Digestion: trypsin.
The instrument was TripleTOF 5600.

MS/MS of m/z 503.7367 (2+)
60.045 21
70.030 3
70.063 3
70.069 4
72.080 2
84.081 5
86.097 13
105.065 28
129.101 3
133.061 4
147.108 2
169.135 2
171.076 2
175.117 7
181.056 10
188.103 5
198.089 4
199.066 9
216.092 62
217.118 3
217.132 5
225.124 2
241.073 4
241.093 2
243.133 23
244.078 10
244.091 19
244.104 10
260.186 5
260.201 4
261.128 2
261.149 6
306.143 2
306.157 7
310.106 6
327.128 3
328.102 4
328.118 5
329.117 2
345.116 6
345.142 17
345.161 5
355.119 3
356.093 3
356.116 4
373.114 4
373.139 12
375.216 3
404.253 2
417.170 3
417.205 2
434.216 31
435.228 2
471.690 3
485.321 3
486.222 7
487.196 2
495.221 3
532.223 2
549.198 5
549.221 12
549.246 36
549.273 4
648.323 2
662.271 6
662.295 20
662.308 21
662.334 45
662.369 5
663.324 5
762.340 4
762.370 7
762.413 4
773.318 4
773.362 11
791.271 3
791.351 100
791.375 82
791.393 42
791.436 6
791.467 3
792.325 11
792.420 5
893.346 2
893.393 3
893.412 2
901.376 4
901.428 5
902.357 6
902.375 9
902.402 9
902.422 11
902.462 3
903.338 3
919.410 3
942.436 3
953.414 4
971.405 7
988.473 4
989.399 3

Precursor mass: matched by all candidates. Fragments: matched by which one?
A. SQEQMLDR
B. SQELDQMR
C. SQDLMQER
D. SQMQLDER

Best fit: B

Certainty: confident
Identified fragments: 60.05 a1, 86.10 imm L/I, 175.12 y1, 188.10 a2, 198.09 b2-H2O, 199.07 b2-NH3, 216.09 b2, 225.12 internal EL-H2O, 243.13 internal EL, 244.09 internal DQ, 306.16 y2, 327.13 b3-H2O, 328.12 b3-NH3, 329.12 b3-NH3 13C, 345.14 b3, 417.21 y3-NH3, 434.22 y3, 435.23 y3 13C, 486.22 internal QELD, 495.22 prec-NH3++, 532.22 y4-NH3, 549.25 y4, 662.33 y5, 773.36 y6-H2O, 791.38 y6, 901.43 y7-H2O, 902.40 y7-NH3, 919.41 y7
Another precursor seems to contribute: IMNEDSGLK, charge 2, m/z 503.75; its peaks: 260.20 y2, 404.25 y4, 648.32 y6, 762.37 y7, 893.39 y8